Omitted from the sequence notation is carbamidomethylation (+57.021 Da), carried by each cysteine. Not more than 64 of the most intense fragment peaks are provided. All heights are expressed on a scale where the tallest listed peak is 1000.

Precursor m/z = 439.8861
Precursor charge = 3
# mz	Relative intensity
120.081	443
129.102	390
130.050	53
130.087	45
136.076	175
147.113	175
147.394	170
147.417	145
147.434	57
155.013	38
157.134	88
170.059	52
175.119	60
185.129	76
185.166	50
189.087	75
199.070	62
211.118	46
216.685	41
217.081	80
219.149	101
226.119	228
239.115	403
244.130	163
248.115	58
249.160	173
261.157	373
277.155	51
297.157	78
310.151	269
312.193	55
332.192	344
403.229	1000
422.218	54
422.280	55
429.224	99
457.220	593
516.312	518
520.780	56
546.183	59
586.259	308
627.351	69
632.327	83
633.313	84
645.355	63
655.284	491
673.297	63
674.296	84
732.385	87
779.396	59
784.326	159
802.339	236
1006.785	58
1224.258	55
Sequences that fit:
  HTAFESELAANK (prob. 0.99)
Calculated monoisotopic mass: 1316.6361 Da; Intensity explained: 76%; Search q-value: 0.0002; Protein: Spectrin beta chain, non-erythrocytic 1 isoform X1 (LOC113507246, A0A7E5WZP3); Position in protein: 2842-2853; Order not fixed by the main ion series: H1-T2
Explained peaks:
* 120.081 = immonium F
* 129.102 = y(1)-18
* 130.087 = y(1)-17
* 147.113 = y(1)
* 157.134 = LA-28 internal
* 185.129 = LA internal
* 189.087 = ES-28 internal
* 199.070 = ES-18 internal
* 211.118 = a(2)
* 217.081 = ES internal
* 239.115 = b(2)
* 244.130 = y(2)-17
* 261.157 = y(2)
* 310.151 = b(3)
* 332.192 = y(3)
* 403.229 = y(4)
* 422.218 = y(8)-18^2+
* 429.224 = a(4)
* 457.220 = b(4)
* 516.312 = y(5)
* 586.259 = b(5)
* 627.351 = y(6)-18
* 645.355 = y(6)
* 655.284 = b(6)-18
* 673.297 = b(6)
* 732.385 = y(7)
* 784.326 = b(7)-18
* 802.339 = b(7)

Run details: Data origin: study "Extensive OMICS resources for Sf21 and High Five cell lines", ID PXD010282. Species listed for the study: Spodoptera frugiperda and Trichoplusia ni. The sample: strain: High Five; material: cells; extract: tryptic peptides, high pH reversed-phase prefractionated; method: MaxQuant Andromeda peak list, HCD FTMS. Protease used: trypsin. Note that fragments of known charge are reported as if singly charged.